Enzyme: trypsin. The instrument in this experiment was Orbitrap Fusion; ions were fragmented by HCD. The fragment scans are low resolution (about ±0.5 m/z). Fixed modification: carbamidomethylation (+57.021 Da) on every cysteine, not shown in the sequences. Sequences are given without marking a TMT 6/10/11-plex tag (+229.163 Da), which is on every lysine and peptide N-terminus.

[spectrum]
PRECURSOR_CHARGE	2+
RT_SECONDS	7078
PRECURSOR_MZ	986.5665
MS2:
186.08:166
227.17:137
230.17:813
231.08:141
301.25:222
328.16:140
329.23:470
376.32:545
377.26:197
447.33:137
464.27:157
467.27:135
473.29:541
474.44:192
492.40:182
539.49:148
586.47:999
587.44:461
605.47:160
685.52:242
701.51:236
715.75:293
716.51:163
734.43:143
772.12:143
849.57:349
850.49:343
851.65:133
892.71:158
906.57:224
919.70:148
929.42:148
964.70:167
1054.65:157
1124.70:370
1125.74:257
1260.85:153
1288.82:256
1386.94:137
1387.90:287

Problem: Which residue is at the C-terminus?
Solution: Lysine (K).

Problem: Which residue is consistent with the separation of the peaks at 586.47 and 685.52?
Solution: Delta = 99.05; match: valine (V) (residue mass 99.07).

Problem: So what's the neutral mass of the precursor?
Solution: It is 1971.118 Da, since (m/z − 1.00728) × 2 gives that value.

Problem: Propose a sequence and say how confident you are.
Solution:
- VYLEDGFAYVPLK 0.99

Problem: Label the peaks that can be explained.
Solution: 301.25 = a1; 329.23 = b1; 376.32 = y1; 377.26 = y1+i; 464.27 = a2; 492.40 = b2; 586.47 = y3; 587.44 = y3+i; 605.47 = b3; 685.52 = y4; 734.43 = b4; 849.57 = b5; 906.57 = b6; 919.70 = y6; 1124.70 = b8; 1125.74 = b8+i

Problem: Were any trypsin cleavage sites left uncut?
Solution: No.

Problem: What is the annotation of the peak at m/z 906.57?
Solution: The peak at m/z 906.57 belongs to b6, i.e. the first 6 residues (VYLEDG), charge 1+.

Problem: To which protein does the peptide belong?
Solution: DNA primase large subunit (PRIM2, P49643), residues 200 to 212.